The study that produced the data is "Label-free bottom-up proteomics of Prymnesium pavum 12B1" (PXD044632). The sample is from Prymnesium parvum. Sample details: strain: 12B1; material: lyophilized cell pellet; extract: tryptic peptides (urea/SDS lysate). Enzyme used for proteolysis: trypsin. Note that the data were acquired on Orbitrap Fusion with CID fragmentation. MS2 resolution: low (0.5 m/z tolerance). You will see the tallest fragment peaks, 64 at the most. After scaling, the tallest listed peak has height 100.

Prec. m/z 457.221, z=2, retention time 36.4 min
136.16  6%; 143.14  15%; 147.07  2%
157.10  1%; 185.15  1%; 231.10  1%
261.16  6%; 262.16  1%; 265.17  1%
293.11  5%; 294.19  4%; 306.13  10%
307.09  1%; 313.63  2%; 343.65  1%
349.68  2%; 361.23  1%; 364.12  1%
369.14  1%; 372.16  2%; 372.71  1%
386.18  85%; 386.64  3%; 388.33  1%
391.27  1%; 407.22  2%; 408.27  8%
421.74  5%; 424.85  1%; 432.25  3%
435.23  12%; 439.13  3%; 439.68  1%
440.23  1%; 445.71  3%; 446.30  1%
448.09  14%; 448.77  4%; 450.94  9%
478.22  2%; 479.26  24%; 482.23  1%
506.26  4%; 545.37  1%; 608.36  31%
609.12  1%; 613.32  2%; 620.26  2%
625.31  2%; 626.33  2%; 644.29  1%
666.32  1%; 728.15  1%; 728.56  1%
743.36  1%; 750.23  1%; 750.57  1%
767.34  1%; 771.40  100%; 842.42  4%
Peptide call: AAYEANFK
Reliability: 99%
Could also be: nothing close
Matched intensity: 80% | Backbone bonds with an ion: 6 of 7 | Species: Prymnesium parvum | Residues whose order the peaks leave open: F7-K8
Fragment annotation: 294.19 -> y2, 408.27 -> y3, 479.26 -> y4, 608.36 -> y5, 771.40 -> y6, 386.18 -> y6^2, 842.42 -> y7, 421.74 -> y7^2, 143.14 -> b2, 306.13 -> b3, 435.23 -> b4, 506.26 -> b5, 407.22 -> a4, 478.22 -> a5, 448.09 -> prec-H2O^2, 136.16 -> imm. Y